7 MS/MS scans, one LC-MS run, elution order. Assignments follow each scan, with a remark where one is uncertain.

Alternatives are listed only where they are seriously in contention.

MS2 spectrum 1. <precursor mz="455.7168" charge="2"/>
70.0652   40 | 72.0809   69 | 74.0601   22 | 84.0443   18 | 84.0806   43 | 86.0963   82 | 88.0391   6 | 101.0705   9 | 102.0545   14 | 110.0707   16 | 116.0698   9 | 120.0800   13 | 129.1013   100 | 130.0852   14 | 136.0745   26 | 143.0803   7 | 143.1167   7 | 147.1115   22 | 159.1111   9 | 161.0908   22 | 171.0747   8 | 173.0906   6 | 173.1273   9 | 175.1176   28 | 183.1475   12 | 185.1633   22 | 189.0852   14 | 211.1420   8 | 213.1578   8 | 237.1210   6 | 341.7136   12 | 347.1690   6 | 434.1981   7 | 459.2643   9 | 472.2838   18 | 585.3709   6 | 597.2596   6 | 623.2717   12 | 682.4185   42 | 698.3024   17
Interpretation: TSVSGNW(diox)K
Probability: 0.40
Peak identities:
mz,ion
129.1013,y1-H2O
72.0809,immonium V
84.0806,immonium K-NH3
74.0601,a1
147.1115,y1
161.0908,a2
130.0852,y1-NH3
189.0852,b2
623.2717,y5
171.0747,b2-H2O
347.1690,y2-H2O

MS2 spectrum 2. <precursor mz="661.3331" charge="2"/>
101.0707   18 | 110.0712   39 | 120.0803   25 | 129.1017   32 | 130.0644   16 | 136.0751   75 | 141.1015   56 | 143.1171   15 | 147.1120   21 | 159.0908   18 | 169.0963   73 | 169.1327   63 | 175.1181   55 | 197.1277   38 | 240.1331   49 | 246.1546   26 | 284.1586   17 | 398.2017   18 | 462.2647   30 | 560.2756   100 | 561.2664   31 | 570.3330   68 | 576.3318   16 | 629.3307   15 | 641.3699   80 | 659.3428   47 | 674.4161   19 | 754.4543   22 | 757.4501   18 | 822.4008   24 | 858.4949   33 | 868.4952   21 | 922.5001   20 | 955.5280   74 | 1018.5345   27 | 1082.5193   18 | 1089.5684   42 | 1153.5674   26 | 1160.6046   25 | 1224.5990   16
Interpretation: PAAC(cam)TM(ox)LVSSLR
Probability: 0.99
Peak identities:
mz,ion
169.0963,b2
141.1015,a2
175.1181,y1
240.1331,b3
1089.5684,y10-CH4SO
858.4949,y8-CH4SO
462.2647,y4
1018.5345,y9-CH4SO
1153.5674,y10
1160.6046,y11-CH4SO
922.5001,y8
674.4161,y6
757.4501,y7-CH4SO
1082.5193,y9
1224.5990,y11
629.3307,prec-CH4SO 2+

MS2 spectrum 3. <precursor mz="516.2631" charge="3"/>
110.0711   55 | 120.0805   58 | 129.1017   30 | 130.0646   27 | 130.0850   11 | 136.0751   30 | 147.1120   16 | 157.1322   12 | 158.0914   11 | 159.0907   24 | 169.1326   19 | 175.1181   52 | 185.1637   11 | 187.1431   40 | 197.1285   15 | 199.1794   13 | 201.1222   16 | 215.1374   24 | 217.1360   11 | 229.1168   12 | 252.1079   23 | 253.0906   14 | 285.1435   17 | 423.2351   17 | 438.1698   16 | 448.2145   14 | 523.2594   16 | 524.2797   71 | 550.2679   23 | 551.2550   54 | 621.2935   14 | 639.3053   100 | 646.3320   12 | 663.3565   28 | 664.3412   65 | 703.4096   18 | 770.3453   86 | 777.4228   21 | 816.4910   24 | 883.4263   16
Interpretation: N(deam)HQGLLLMDTTFR
Probability: 0.70
Runners-up: NHQ(deam)GLLLMDTTFR [0.25]
Same sequence; the site is what is uncertain.
Peak identities, assuming the first:
mz,ion
639.3053,y5
770.3453,y6
524.2797,y4
664.3412,b6
120.0805,immonium F
110.0711,immonium H
551.2550,b5
175.1181,y1
777.4228,b7
423.2351,y3
438.1698,b4
523.2594,a5
883.4263,y7
621.2935,y5-H2O
253.0906,b2
646.3320,b6-H2O
158.0914,y1-NH3

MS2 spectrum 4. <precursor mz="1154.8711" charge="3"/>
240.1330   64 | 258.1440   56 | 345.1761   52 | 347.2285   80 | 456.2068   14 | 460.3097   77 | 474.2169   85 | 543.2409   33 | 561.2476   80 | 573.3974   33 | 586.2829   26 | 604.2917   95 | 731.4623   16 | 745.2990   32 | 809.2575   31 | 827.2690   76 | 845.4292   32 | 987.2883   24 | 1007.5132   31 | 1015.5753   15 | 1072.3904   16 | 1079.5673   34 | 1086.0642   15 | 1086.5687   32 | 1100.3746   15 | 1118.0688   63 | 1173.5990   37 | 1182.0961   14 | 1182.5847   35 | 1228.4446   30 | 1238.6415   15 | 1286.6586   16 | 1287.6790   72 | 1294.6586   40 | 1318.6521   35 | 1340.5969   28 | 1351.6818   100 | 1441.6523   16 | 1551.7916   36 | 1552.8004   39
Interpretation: KESESC(triox)DC(cam)LQGFQLTHSLGGGTGSGM(ox)GTLLISK
Probability: 0.85
Peak identities:
mz,ion
1351.6818,y15
474.2169,b4
347.2285,y3
561.2476,b5
460.3097,y4
827.2690,b7
1287.6790,y15-CH4SO
240.1330,b2-H2O
1118.0688,y23 2+
258.1440,b2
345.1761,b3
1294.6586,y14
1552.8004,y17 13C
1173.5990,y24-NH3 2+
1551.7916,y17
1318.6521,y26 2+
1079.5673,y11
543.2409,b5-H2O
573.3974,y5
1086.5687,y23-CH4SO 2+ 13C
809.2575,b7-H2O
1007.5132,y21-NH3 2+
1228.4446,b10
987.2883,b8
1072.3904,a9
731.4623,y7
1286.6586,y26-CH4SO 2+
1015.5753,y11-CH4SO
1086.0642,y23-CH4SO 2+
1238.6415,y25 2+
1100.3746,b9
456.2068,b4-H2O
1182.0961,y24 2+

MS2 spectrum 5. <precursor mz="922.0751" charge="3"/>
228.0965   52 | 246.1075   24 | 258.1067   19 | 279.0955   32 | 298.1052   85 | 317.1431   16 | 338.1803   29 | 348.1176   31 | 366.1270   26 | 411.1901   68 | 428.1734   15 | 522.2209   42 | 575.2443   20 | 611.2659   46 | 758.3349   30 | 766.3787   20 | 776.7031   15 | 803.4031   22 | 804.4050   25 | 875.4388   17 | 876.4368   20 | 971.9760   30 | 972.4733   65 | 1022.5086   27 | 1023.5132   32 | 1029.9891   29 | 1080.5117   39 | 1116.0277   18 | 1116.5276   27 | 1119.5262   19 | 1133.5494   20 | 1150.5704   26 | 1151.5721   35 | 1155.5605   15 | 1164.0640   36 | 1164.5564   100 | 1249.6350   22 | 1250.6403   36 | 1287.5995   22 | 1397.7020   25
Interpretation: SSAAQAIHPGYGFLSENM(ox)EFAELC(triox)K
Probability: 0.25
Peak identities:
mz,ion
298.1052,y2
411.1901,y3
228.0965,b3-H2O
611.2659,y5
522.2209,y4-H2O
758.3349,y6
246.1075,b3
1287.5995,b13
766.3787,b8
317.1431,b4
428.1734,b5-NH3

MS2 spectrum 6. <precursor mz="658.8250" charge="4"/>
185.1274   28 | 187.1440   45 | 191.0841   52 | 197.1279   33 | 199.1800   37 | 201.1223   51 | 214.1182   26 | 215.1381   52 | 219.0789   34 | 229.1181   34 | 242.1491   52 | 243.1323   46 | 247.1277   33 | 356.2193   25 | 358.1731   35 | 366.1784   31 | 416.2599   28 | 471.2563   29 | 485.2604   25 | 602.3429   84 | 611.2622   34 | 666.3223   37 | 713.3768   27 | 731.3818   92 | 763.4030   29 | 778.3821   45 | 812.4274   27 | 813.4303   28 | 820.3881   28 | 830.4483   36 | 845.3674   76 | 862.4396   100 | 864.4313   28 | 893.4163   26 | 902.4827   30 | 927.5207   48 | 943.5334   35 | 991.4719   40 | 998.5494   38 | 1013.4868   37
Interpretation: LQVEHPVTEMITGTDLVEWQLR with a calcium ion in place of two protons (+37.947 Da) (unlocalised)
Probability: 0.40
Peak identities:
mz,ion
731.3818,y5
602.3429,y4
845.3674,b15 2+
242.1491,b2
1013.4868,y17 2+
830.4483,y6
943.5334,y7
366.1784,int VEH
813.4303,y6-NH3
416.2599,y3
713.3768,y5-H2O

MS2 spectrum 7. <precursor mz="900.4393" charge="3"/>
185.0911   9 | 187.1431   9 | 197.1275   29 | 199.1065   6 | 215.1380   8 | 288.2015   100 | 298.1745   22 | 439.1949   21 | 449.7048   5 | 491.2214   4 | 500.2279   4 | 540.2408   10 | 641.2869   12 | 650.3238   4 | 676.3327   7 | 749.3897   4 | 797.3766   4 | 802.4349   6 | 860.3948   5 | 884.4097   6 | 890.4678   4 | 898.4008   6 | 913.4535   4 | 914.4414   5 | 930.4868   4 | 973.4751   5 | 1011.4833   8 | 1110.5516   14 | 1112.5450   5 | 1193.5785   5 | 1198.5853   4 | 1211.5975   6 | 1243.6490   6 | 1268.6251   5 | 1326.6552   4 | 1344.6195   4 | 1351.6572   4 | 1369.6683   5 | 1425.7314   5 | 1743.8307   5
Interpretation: LTTPTYGDLNHLVSATMSGVTTC(triox)LR
Probability: 0.40
Peak identities:
mz,ion
288.2015,y2
197.1275,b2-H2O
298.1745,b3-H2O
439.1949,y3
641.2869,y5
540.2408,y4
187.1431,a2
215.1380,b2
884.4097,y8
199.1065,int TP
1425.7314,b13
797.3766,y7
1326.6552,b12

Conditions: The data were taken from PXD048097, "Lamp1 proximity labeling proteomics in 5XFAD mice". The origin of the sample is Mus musculus. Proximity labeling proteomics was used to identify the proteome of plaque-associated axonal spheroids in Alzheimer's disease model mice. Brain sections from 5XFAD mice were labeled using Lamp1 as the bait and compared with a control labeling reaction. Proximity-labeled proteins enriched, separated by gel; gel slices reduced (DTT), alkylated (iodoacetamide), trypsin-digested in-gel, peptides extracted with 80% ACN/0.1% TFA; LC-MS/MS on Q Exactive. Sample conditions: treatment: proximity labeling with Lamp1 bait. The enzyme used for digestion was trypsin. Fragmentation was carried out by HCD, with Q Exactive as the instrument.